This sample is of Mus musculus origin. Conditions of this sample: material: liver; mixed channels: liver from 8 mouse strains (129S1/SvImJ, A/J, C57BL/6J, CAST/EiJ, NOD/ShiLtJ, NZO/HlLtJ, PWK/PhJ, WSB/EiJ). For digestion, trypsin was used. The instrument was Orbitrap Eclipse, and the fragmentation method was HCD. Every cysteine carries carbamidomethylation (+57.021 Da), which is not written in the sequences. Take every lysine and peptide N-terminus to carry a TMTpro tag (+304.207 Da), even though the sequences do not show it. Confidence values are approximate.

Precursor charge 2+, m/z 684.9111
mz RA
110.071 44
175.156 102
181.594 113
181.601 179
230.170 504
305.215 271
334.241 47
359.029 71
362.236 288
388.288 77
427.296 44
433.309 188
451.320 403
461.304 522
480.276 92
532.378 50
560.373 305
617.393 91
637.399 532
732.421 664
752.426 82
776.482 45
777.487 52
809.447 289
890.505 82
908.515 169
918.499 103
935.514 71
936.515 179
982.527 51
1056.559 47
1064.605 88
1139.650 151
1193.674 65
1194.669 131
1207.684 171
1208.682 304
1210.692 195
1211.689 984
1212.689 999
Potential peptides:
1. GVVGDWK, confident, 99%
Mass error: +1.3 ppm | Intensity explained: 46% | Backbone bonds with an ion: 6 of 6 | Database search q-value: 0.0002 | Protein: Sulfotransferase (Sult3a1, Q059N0) | Residues: 254-260 | Species: Mus musculus | Neutral mass: 1367.808 Da | Order not shown by the fragments: none
Labelled peaks:
whole tag: 305.22
a1: 334.24
b1: 362.24
a2: 433.31
y1: 451.32
b2: 461.30
a3: 532.38
b3: 560.37
b4: 617.39
y2: 637.40
b5: 732.42
y3: 752.43
y4: 809.45
y5-18: 890.51
y5: 908.52
b6: 918.50